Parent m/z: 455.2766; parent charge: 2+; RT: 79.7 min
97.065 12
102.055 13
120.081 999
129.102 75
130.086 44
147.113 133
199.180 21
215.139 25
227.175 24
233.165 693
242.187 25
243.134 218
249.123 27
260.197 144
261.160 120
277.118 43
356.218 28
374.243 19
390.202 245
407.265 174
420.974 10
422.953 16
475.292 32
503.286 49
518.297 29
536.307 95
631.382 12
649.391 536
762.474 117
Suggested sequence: FILEFLK
Posterior probability: 99%
Modified residues: none; Calculated mass: 908.5371 Da; Precursor mass error: +1.7 ppm; Source protein: Chorein N-terminal domain-containing protein (EHI_087840, C4LXW4); Measured neutral mass: 908.539 Da; Order not shown by the fragments: none
What each peak is:
97.065 12 ?
102.055 13 imm(E)
120.081 999 imm(F)
129.102 75 y(1)-H2O+
130.086 44 y(1)-NH3+
147.113 133 y(1)+
199.180 21 int(IL-CO)
215.139 25 int(LE-CO)
227.175 24 int(IL)
233.165 693 a(2)+
242.187 25 y(2)-H2O+
243.134 218 int(LE)
249.123 27 int(EF-CO)
260.197 144 y(2)+
261.160 120 b(2)+
277.118 43 int(EF)
356.218 28 int(ILE)
374.243 19 b(3)+
390.202 245 int(LEF)
407.265 174 y(3)+
420.974 10 ?
422.953 16 ?
475.292 32 a(4)+
503.286 49 b(4)+
518.297 29 y(4)-H2O+
536.307 95 y(4)+
631.382 12 y(5)-H2O+
649.391 536 y(5)+
762.474 117 y(6)+

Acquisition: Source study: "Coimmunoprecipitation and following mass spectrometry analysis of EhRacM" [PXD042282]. Species of origin: Entamoeba histolytica HM-1:IMSS. The sample: strain: HM-1:IMSS; material: trophozoites; genotype: empty vector (pEhEx-HA mock); treatment: DSP crosslinking; medium: BIS medium; extract: anti-HA co-immunoprecipitation eluate. For digestion, trypsin was used. Mass spectrometer: Orbitrap Fusion Lumos.